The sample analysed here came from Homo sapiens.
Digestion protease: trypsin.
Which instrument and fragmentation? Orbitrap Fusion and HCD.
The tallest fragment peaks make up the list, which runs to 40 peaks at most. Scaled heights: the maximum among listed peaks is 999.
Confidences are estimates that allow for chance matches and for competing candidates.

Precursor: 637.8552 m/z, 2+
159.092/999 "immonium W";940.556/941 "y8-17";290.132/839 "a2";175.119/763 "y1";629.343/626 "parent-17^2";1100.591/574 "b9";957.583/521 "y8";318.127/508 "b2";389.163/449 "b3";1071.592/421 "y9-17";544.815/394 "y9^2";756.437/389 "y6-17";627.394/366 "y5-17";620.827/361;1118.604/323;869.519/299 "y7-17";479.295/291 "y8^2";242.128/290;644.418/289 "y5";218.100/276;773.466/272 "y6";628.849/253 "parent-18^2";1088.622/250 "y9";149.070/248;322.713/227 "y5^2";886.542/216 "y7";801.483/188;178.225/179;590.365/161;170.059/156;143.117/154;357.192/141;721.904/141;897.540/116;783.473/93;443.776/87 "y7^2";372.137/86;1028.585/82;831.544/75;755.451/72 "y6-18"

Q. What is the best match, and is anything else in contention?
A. WMALESILRR
Confidence: confident, 99%

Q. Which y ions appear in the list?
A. y1, y5, y6, y7, y8 and y9.

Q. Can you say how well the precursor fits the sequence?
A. Calc. m/z 637.8555, error -0.5 ppm.